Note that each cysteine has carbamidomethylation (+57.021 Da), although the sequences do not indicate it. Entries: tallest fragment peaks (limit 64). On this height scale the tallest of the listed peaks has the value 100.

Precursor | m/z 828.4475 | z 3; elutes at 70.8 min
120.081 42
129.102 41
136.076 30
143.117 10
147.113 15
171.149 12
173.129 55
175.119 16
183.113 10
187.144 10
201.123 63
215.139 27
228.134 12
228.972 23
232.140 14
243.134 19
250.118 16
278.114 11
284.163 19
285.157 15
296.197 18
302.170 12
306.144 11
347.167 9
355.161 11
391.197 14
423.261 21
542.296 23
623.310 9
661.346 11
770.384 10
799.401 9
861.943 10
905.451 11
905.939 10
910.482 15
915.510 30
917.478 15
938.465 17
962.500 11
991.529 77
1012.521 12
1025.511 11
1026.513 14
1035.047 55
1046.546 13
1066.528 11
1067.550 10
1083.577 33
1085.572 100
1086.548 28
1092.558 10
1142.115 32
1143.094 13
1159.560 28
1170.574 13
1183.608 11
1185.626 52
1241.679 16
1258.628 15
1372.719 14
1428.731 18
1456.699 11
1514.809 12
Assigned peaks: y(1)+ +K = 147.113, y(3)+ +YL = 423.261, y(7)+ = 910.482, y(8)+ +D = 1025.511, y(11)+ +SFL = 1372.719, y(12)+ +K(me) = 1514.809, y(16)++ = 991.529, y(17)++ +S = 1035.047, y(18)++ +T = 1085.572, y(19)++ +I = 1142.115, y(20)++ +S = 1185.626, b(2)+ +IS = 201.123, y(1)-H2O+ = 129.102, b(2)-H2O+ = 183.113, b(3)-H2O+ = 296.197, a(2)+ = 173.129, internal IT-CO = 187.144, internal IT = 215.139, internal SIT-H2O = 284.163, internal SIT = 302.170, internal PEQ = 355.161, Imm-F = 120.081, Imm-Y = 136.076, y(8)+ 13C = 1026.513
Peptide: ISITSPEQIK(me)SFLDEETKYLK
Conf.: 0.85
Mods: methylation on K10
Calculated mass: 2482.3207 Da

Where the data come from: The sample: organism: Metallosphaera javensis; material: whole cells; treatment: none (host monoculture). The digest was prepared with trypsin. Peptides were fragmented with HCD and the spectra were recorded on Orbitrap Exploris 480.